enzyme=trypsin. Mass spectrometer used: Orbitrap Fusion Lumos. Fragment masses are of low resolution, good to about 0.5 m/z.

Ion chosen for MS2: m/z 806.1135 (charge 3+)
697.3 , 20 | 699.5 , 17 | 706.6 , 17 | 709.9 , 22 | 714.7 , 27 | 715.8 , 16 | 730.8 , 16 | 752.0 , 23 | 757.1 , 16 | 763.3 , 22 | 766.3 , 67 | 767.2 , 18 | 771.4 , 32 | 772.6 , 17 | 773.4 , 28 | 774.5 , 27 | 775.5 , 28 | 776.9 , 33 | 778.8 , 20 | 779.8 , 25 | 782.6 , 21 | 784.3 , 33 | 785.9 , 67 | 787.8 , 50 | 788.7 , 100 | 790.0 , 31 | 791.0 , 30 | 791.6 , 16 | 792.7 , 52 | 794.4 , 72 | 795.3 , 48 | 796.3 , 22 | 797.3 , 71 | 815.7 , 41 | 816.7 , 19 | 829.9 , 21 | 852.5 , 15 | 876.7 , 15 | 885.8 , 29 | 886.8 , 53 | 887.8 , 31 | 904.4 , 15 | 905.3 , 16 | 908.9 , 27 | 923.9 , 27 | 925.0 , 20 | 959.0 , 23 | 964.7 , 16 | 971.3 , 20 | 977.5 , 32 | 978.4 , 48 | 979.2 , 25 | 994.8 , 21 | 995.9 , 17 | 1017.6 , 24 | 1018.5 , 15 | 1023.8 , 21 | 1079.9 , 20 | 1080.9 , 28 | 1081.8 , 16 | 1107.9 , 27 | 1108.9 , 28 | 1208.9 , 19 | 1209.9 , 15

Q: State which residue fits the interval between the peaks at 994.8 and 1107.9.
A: The distance between the peaks is 113.1, which fits the residue mass of leucine or isoleucine (L/I), 113.1.

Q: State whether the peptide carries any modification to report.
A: No.

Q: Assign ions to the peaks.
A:
y6: 714.7
y7 +T: 815.7
y8 +A: 886.8
y9 +H: 1023.8
y10 +G: 1080.9
b8: 994.8
b9 +I: 1107.9
b13²⁺: 766.3
b16²⁺ +ATL: 908.9
b10 or y11: 1208.9
y6 M+1: 715.8
y7 M+1: 816.7
y8 M+1: 887.8
b8 M+1: 995.9
y10 M+1: 1081.8

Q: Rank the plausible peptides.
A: ILRPEWQAITQGHATLVQAQR - 99%

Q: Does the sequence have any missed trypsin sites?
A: No missed cleavages.

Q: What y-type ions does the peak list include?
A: y6, y7, y8, y9 and y10.

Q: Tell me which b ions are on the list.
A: b8, b9, b13 and b16.